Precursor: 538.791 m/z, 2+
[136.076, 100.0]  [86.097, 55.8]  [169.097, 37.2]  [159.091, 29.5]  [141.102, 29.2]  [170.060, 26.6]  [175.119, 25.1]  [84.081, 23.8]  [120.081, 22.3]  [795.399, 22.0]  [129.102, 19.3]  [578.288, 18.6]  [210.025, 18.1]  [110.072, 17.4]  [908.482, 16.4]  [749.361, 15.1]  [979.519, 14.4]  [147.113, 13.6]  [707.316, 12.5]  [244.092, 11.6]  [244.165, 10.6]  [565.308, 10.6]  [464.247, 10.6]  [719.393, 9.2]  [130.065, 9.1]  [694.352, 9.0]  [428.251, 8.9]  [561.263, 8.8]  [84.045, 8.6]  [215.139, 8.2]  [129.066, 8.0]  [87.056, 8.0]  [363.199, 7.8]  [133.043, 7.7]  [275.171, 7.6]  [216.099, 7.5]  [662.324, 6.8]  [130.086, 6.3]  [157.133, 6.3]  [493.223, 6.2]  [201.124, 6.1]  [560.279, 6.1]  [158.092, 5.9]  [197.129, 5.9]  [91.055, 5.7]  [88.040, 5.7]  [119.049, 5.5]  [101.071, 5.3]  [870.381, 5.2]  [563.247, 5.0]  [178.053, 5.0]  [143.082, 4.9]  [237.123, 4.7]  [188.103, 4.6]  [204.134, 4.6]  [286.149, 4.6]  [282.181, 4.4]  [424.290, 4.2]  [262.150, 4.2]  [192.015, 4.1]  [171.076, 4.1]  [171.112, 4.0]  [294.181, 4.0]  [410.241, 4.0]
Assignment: PALTEYVQR (99%)
Modified residues: none
Chemical formula: C48H77N13O15
Theoretical neutral mass: 1075.5662 Da
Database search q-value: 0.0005
Precursor neutral mass: 1075.567 Da
Termini: one end was not made by the enzyme
Residues whose order the peaks leave open: Y6-Q8
Fragment assignments: immonium Y = 136.076; immonium L/I = 86.097; b2 = 169.097; a2 = 141.102; y1 = 175.119; y6 = 795.399; y7 = 908.482; y8 = 979.519; y4 = 565.308; y5 = 694.352; immonium E-H2O = 84.045; LT internal = 215.139; y1-NH3 = 158.092; LT-H2O internal = 197.129; immonium Q = 101.071; y2-NH3 = 286.149; b3 = 282.181

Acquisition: The analysed material came from Ovis aries. Sample details: strain: hair sheep. Digestion was done with trypsin. Tandem mass spectra were obtained on Q Exactive Plus.